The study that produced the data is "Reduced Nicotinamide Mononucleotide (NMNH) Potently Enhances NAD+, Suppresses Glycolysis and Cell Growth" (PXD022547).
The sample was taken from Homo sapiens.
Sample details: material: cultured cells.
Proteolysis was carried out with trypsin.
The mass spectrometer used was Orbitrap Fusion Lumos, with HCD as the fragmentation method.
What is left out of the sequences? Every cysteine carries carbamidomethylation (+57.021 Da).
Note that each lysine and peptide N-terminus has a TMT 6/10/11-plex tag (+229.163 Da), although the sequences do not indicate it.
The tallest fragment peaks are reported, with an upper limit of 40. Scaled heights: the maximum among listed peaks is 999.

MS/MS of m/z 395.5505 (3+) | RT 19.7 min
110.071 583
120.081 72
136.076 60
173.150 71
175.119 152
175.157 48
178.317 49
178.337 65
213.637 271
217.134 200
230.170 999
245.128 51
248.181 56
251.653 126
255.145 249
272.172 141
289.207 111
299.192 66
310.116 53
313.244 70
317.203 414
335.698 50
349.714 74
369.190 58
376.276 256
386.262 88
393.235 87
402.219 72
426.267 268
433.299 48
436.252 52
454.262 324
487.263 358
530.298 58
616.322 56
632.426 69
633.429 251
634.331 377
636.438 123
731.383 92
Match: SHPFTNPR
Estimated probability: 0.99
Formula: C50[13C]4H82N15[15N]O14
Mass error: -0.4 ppm
Explained intensity: 68%
Bond coverage: 6 of 7
Source protein: HEAT repeat-containing protein 5A (HEATR5A, Q86XA9)
Observed mass: 1183.630 Da
Assignments: 110.071 -> imm H | 120.081 -> imm F | 175.119 -> y1 | 217.134 -> internal PF-CO | 230.170 -> intact tag | 245.128 -> internal PF | 255.145 -> y2-NH3 | 272.172 -> y2 | 289.207 -> a1 | 317.203 -> b1 | 369.190 -> y3-NH3 | 426.267 -> a2 | 436.252 -> b2-H2O | 454.262 -> b2 | 487.263 -> y4 | 616.322 -> y5-H2O | 634.331 -> y5 | 731.383 -> y6